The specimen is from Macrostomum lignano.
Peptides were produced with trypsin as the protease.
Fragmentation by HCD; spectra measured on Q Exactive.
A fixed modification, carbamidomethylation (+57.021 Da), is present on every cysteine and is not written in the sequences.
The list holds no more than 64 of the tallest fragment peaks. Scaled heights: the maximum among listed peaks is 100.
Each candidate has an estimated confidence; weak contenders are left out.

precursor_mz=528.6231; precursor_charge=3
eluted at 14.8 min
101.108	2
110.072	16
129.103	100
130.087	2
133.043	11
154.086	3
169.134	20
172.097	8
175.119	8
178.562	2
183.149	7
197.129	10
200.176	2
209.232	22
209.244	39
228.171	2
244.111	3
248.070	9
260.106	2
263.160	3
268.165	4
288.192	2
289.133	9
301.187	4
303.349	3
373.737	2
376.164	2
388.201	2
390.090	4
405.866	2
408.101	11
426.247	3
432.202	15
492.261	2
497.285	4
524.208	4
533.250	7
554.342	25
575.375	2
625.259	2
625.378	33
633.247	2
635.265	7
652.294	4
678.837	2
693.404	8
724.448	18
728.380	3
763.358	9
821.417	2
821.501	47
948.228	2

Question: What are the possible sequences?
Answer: KVCSCKPVAPRPGK (0.99)

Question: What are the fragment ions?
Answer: a1 at 101.108, y1-H2O at 129.103, y1-NH3 at 130.087, imm(C(cam)) at 133.043, a2 at 200.176, b2 at 228.171, internal PVA at 268.165, y3 at 301.187, internal SCK at 376.164, b3 at 388.201, internal CSC-H2O at 390.090, internal CSC at 408.101, y5 at 554.342, y6 at 625.378, b5 at 635.265, y7 at 724.448, y13^2 at 728.380, b6 at 763.358, y8 at 821.501

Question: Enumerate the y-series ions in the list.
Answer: y3, y5, y6, y7, y8 and y13.

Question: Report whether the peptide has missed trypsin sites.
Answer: 1 left uncut: after K1.

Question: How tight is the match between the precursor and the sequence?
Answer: The deviation from the calculated m/z of 528.6218 is +2.4 ppm.